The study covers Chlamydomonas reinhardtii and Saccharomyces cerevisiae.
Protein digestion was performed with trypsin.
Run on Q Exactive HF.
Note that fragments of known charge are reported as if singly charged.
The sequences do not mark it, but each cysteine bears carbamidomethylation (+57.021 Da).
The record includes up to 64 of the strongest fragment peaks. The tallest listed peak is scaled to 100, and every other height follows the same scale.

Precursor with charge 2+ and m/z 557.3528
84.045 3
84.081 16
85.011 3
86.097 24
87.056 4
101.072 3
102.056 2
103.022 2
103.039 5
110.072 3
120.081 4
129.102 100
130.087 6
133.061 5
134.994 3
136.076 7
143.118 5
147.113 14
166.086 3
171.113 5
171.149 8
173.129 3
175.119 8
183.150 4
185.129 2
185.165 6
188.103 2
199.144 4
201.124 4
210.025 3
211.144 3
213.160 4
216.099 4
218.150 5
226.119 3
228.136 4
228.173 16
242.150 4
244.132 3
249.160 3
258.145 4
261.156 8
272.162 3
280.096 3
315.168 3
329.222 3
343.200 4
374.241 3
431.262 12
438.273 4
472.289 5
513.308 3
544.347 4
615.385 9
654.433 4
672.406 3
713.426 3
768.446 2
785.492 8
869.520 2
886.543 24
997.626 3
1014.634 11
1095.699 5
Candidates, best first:
  VKTGIAIGLNK | near certain
Modifications: none | Mass error: -0.6 ppm | Intensity explained: 63% | Bonds covered: 9 of 10 | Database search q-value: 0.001 | Cleavage: one end was not made by the enzyme
Peak labels:
147.113 y1
261.156 y2
374.241 y3
431.262 y4
544.347 y5
615.385 y6
785.492 y8
886.543 y9
1014.634 y10
228.173 b2
329.222 b3
129.102 y1-H2O
130.087 y1-NH3
244.132 y2-NH3
869.520 y9-NH3
211.144 b2-NH3
242.150 internal GIA
272.162 internal TGI
343.200 internal TGIA
84.081 imm. K-NH3
86.097 imm. L/I
87.056 imm. N